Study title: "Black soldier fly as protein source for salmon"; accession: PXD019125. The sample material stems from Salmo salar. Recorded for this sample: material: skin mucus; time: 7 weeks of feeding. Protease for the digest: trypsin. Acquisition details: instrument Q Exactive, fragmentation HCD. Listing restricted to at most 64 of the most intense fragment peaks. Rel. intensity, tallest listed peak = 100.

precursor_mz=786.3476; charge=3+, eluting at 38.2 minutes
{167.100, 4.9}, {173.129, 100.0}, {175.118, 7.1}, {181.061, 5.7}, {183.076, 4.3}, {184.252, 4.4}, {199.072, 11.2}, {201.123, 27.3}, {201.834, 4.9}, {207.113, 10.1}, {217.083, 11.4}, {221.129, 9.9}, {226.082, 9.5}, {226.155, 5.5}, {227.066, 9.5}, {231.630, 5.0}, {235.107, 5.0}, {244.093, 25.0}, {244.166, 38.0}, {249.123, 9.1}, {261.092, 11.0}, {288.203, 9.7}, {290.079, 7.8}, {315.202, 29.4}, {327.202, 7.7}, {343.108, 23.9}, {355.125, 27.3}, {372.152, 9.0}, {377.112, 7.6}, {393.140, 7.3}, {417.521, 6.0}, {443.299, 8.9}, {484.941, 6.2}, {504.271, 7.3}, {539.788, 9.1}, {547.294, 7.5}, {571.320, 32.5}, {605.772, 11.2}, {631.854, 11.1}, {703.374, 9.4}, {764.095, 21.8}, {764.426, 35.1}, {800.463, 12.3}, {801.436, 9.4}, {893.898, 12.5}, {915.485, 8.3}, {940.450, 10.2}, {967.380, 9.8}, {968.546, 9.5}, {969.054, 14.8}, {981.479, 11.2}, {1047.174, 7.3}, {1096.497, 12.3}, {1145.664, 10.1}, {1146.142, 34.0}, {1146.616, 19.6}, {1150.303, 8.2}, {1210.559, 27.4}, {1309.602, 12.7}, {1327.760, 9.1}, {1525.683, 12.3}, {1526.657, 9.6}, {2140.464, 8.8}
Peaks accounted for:
| m/z | ion |
|---|---|
| 173.129 | a2 |
| 201.123 | b2 |
| 226.155 | y2-H2O |
| 244.166 | y2 |
| 315.202 | y3 |
| 372.152 | internal QDQ |
| 393.140 | internal NDY |
| 443.299 | y4 |
| 605.772 | y10++ |
| 703.374 | y6 |
| 981.479 | y8 |
| 1096.497 | y9 |
| 1210.559 | y10 |
| 1309.602 | y11 |
| 1525.683 | y13 |
Sequence: SLQDQMESEVNDYDMEKAPK
Estimated confidence: 99%
Explained intensity: 36%
Bond coverage: 10 of 19
Protein match: Asparagine synthetase [glutamine-hydrolyzing] (ASNS, B5X2U4)
Location: 485-504
Observed mass: 2356.021 Da
Order taken from the database: S1-L2, Q3-E7, S8-E9, Y13-D14, M15-E16, P19-K20